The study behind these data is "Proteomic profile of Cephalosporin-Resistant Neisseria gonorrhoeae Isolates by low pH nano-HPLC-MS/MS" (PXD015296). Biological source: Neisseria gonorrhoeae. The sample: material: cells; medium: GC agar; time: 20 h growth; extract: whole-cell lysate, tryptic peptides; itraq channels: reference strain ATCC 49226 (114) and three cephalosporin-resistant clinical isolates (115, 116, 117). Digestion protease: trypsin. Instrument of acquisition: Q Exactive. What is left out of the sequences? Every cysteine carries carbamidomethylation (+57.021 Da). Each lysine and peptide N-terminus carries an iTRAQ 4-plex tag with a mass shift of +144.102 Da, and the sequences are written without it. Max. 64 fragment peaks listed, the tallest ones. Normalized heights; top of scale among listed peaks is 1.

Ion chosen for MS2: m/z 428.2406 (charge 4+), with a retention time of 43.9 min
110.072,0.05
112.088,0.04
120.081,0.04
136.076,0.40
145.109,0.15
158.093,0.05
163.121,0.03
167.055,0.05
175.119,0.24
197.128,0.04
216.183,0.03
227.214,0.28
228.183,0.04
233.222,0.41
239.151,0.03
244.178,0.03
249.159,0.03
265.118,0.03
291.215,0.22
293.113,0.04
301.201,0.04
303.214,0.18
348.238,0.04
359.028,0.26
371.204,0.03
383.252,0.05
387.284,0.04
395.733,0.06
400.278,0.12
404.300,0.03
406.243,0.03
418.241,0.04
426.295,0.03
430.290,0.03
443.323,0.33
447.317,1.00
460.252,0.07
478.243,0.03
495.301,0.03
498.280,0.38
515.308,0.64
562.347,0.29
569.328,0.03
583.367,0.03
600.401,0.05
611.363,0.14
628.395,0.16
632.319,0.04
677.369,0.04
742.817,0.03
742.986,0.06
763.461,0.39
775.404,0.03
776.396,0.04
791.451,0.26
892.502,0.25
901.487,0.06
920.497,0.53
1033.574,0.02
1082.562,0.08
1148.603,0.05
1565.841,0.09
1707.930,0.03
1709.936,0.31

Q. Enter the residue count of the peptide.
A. 11 residues in total.

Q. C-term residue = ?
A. Arginine (R).

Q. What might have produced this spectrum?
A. VRDLYEIDDKR [99%]

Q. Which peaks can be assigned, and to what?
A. imm. R-NH3 (112.088); imm. Y (136.076); tag ion (145.109); y1-NH3 (158.093); y1 (175.119); a1 (216.183); b1 (244.178); int. YE-CO (265.118); int. YE (293.113); b2-NH3 (383.252); y5++ (395.733); b2 (400.278); y2-NH3 (430.290); y2 (447.317); y6++ (460.252); b3-NH3 (498.280); b3 (515.308); y3 (562.347); b4-NH3 (611.363); b4 (628.395); b9++ (632.319); y4 (677.369); a5 (763.461); b5 (791.451); a6 (892.502); y6-H2O (901.487); b6 (920.497); b7 (1033.574); y7 (1082.562); b8 (1148.603); prec (1709.936)

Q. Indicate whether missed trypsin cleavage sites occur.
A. Number missed: 2, directly after R2 and K10.

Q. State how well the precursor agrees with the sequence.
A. The error is -1.1 ppm, given a calculated m/z of 428.2411.

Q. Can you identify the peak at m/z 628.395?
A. mz=628.395; ion=b4; description=the first 4 residues (VRDL), charge 1+